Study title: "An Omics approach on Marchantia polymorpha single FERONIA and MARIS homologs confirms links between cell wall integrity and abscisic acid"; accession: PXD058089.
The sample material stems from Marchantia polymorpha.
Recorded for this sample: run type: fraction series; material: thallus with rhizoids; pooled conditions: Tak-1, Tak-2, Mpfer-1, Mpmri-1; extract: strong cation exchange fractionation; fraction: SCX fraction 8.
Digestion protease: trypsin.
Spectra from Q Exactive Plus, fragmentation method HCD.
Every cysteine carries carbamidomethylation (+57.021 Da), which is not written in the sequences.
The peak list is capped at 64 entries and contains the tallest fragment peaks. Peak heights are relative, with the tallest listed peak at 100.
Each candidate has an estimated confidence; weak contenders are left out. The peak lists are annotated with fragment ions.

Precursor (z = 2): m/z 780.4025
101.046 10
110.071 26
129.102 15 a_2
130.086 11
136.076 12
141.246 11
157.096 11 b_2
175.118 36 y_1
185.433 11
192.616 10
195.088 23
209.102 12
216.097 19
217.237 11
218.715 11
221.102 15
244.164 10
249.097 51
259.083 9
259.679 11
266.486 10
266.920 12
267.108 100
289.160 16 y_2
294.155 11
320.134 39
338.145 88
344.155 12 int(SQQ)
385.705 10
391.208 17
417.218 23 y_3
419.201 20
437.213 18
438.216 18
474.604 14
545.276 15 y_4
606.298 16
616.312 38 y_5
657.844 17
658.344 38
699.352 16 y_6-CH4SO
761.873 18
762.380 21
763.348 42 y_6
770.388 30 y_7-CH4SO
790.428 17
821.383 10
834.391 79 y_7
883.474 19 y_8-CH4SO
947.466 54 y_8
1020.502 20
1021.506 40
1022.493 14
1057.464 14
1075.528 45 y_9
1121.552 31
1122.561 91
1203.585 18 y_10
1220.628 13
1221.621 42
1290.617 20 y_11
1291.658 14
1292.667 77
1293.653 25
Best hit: VGLSQQLAM[Oxidation]AQQNR
How sure: 0.99
Mass error: +1.2 ppm; Share of listed intensity explained: 30%; Bonds covered: 12 of 13; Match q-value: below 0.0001; Neutral mass: 1558.790 Da; Order not shown by the fragments: V1-G2